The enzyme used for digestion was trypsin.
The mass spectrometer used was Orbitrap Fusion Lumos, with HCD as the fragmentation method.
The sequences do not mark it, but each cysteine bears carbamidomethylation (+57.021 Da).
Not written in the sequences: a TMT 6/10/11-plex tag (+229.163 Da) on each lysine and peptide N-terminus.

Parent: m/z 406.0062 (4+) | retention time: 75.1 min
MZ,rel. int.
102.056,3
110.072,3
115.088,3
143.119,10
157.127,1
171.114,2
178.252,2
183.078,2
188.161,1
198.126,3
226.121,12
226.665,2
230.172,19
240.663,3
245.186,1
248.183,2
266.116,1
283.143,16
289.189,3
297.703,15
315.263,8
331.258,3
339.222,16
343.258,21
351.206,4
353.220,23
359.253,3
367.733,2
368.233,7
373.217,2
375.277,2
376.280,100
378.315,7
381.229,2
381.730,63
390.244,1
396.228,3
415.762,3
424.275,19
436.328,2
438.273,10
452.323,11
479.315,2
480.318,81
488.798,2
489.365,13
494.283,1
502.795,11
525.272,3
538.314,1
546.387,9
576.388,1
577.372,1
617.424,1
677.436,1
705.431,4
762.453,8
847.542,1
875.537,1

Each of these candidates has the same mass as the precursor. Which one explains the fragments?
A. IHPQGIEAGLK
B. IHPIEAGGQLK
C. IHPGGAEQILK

A, sequence IHPQGIEAGLK. Totals of matched b and y ions: 18 for A, 10 for B and 10 for C.

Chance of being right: 99%
Peak identities:
376.28 y1
489.37 y2
245.19 y2^2
546.39 y3
617.42 y4
343.26 b1
480.32 b2
240.66 b2^2
577.37 b3
289.19 b3^2
705.43 b4
353.22 b4^2
762.45 b5
381.73 b5^2
875.54 b6
438.27 b6^2
502.80 b7^2
538.31 b8^2
359.25 y1-17
373.22 b5-17^2
494.28 b7-17^2
315.26 a1
452.32 a2
677.44 a4
847.54 a6
143.12 internal-GI-28
171.11 internal-GI
198.13 internal-PQ-28
226.12 internal-PQ
283.14 internal-PQG
396.23 internal-PQGI
525.27 internal-PQGIE
102.06 imm(E)
110.07 imm(H)
230.17 cleaved tag